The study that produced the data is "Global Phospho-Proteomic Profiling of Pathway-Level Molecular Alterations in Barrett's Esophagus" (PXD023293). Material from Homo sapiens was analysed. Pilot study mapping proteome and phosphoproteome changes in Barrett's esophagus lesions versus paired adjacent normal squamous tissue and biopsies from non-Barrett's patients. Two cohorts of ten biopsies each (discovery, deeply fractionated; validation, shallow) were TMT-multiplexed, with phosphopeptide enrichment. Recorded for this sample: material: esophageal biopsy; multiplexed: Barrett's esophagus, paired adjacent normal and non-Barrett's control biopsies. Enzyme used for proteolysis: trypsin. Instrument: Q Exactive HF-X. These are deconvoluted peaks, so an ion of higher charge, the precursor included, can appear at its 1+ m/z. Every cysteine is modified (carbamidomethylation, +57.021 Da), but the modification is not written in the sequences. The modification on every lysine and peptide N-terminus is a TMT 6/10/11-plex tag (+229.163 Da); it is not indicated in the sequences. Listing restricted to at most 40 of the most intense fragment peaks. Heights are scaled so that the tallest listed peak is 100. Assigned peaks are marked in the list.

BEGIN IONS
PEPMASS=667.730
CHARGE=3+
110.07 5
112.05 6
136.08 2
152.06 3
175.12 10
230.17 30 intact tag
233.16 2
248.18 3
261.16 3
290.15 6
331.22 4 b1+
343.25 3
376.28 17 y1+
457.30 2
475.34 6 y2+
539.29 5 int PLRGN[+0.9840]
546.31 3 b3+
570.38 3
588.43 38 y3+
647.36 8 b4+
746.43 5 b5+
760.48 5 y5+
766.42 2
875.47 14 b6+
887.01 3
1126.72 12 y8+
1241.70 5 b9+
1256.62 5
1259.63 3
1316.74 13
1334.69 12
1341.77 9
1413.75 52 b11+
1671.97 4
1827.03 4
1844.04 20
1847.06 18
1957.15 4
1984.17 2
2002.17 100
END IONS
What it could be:
1) TTNTVEPLRGN[+0.9840]LVK | 0.99
Mods: deamidation on N11
Bonds covered: 9 of 13
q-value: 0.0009
Source protein: Lymphocyte antigen 6D (LY6D, Q14210)
Taxon: Homo sapiens
Measured neutral mass: 2000.168 Da
Order not shown by the fragments: T2-N3, P7-R9, G10-N11